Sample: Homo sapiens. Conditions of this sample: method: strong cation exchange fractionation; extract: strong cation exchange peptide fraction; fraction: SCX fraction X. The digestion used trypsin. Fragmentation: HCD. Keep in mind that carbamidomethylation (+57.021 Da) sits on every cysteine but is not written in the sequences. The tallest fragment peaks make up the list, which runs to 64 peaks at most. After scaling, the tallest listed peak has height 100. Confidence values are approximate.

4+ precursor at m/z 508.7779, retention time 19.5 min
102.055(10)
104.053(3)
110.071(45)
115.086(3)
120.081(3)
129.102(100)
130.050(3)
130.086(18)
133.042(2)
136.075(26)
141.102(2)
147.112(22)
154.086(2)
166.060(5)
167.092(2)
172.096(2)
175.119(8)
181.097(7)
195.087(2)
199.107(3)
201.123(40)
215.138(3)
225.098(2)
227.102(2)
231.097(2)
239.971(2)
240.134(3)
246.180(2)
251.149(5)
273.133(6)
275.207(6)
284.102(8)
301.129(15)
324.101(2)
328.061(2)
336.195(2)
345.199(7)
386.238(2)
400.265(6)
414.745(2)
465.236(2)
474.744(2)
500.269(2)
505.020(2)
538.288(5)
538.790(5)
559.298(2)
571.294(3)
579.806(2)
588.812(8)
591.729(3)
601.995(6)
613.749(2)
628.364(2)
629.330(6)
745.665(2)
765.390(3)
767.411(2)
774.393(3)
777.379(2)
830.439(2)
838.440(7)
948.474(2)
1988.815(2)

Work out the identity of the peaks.
129.102 [y1-H2O], 201.123 [a2], 147.112 [y1], 130.086 [y1-NH3], 102.055 [E immonium], 588.812 [y9 2+], 838.440 [y13 2+], 345.199 [y5 2+], 275.207 [y2], 601.995 [y14 3+], 629.330 [b15 3+], 538.790 [y8 2+ M+1], 538.288 [y8 2+], 774.393 [y12 2+], 765.390 [y12-H2O 2+], 500.269 [int(KEEI)], 465.236 [y7-H2O 2+], 559.298 [y13 3+], 579.806 [y9-H2O 2+], 336.195 [y5-H2O 2+], 386.238 [y3-H2O]

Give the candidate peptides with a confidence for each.
DIKKEEITKEEEREKK
Conf.: 99%

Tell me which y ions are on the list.
y1, y2, y5, y8, y9, y12, y13 and y14.

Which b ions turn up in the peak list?
b15.

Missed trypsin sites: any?
The number of missed sites is 5: after K3, K4, K9, R13 and K15.

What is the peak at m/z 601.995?
Assignment for m/z 601.995: y14 3+, i.e. the last 14 residues (KKEEITKEEEREKK), charge 3+.